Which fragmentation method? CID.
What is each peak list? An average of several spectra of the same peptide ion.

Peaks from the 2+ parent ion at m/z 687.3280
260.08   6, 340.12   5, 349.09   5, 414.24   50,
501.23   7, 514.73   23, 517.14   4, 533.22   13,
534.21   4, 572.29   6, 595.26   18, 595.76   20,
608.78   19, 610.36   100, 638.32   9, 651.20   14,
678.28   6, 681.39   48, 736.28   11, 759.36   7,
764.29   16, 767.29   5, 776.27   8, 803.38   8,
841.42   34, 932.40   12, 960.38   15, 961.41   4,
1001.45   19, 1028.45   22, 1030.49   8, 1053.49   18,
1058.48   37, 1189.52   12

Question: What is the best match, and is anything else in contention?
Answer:
- LAMGC[+57.0215]C[+57.0215]APVPAAR	99%

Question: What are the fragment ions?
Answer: 414.24 is y4; 610.36 is y6; 681.39 is y7; 841.42 is y8; 1001.45 is y9; 501.23 is y9++; 1058.48 is y10; 1189.52 is y11; 595.26 is y11++; 533.22 is b5; 764.29 is b7; 960.38 is b9; 736.28 is a7; 932.40 is a9; 595.76 is y11++ iso1

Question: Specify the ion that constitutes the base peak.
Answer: m/z: 610.36 | Ion: y6 | Description: the last 6 residues (PVPAAR), charge 1+

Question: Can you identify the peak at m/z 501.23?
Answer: The m/z 501.23 peak is y9++, meaning the last 9 residues (CCAPVPAAR), charge 2+.

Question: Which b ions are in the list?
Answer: b5, b7 and b9.